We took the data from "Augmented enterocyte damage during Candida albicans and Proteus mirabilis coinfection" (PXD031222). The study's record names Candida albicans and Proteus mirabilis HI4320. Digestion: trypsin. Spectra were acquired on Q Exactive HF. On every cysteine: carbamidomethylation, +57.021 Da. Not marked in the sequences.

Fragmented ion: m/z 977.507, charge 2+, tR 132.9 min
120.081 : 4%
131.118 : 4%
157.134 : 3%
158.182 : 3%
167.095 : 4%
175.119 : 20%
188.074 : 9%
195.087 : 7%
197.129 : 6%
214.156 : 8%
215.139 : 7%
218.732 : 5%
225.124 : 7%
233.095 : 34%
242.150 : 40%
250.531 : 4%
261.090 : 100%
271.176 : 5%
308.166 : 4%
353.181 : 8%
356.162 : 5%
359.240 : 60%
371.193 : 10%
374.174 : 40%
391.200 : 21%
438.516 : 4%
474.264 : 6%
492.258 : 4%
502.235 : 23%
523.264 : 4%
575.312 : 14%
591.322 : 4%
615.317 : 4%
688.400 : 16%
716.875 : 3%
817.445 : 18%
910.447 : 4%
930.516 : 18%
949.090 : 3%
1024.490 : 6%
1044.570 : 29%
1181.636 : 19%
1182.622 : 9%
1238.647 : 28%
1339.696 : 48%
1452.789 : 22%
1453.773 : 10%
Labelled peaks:
167.10 → int(GH-CO)
175.12 → y1
195.09 → int(GH)
197.13 → int(IT-H2O)
214.16 → int(LQ-CO)
215.14 → int(IT)
233.10 → a2
242.15 → int(LQ)
261.09 → b2
271.18 → y2-NH3
353.18 → int(ELQ-H2O)
356.16 → b3-H2O
359.24 → y3
371.19 → int(ELQ)
374.17 → b3
474.26 → y4
502.24 → b4
575.31 → y5
591.32 → y10++
615.32 → b5
688.40 → y6
817.45 → y7
910.45 → b8
930.52 → y8
1024.49 → b9
1044.57 → y9
1181.64 → y10
1238.65 → y11
1339.70 → y12
1452.79 → y13
Call: MELQITGHNIELTDALR [0.99]
Monoisotopic mass: 1952.9990 Da; Matched intensity: 86%; Backbone bonds with an ion: 14 of 16; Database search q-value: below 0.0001; Neutral mass: 1952.999 Da; Order not shown by the fragments: M1-E2, A15-L16